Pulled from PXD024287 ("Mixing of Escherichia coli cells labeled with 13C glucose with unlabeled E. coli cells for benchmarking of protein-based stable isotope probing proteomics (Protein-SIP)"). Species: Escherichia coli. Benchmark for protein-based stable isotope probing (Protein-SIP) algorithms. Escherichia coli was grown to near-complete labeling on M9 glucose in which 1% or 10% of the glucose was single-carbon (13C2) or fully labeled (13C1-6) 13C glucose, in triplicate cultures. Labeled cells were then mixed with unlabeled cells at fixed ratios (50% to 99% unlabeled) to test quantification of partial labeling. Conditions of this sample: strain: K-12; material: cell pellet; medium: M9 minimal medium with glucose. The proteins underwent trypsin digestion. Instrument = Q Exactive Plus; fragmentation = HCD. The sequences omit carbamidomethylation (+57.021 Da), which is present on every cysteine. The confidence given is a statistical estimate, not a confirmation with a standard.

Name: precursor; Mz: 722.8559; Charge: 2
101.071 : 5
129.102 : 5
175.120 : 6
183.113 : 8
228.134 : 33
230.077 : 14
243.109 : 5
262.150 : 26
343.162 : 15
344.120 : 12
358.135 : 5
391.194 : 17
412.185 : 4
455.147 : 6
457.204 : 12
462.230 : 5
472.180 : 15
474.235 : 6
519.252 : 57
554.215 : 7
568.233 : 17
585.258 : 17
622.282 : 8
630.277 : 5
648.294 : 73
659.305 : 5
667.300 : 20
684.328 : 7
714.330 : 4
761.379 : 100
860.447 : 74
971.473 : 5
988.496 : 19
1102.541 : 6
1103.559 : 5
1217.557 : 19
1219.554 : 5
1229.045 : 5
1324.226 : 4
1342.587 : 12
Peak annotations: [(761.379, "y7"), (860.447, "y8"), (648.294, "y6"), (519.252, "y5"), (228.134, "b2"), (262.150, "y2"), (667.300, "b6-NH3"), (988.496, "y9"), (1217.557, "y11"), (568.233, "b5-NH3"), (391.194, "y3"), (585.258, "b5"), (343.162, "b3"), (472.180, "internal NDNQ"), (230.077, "internal ND"), (344.120, "internal NDN"), (457.204, "b4"), (684.328, "b6"), (175.120, "y1"), (1102.541, "y10"), (358.135, "internal DNQ"), (630.277, "y6-H2O"), (101.071, "immonium Q"), (243.109, "internal NQ"), (971.473, "y9-NH3"), (462.230, "y4"), (714.330, "precursor-NH3++")]
Potential peptides:
1) INDNQVIEGAESR (confidence 0.99)
Modified residues: none | Chemical formula: C58H97N19O24 | Calculated mass: 1443.6954 Da | Backbone bonds with an ion: 11 of 12 | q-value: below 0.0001 | Protein: 2,3,4,5-tetrahydropyridine-2,6-dicarboxylate N-succinyltransferase (dapD, Q8X8Y7) | Protein positions: 69-81 | Taxon: Escherichia coli | Precursor neutral mass: 1443.697 Da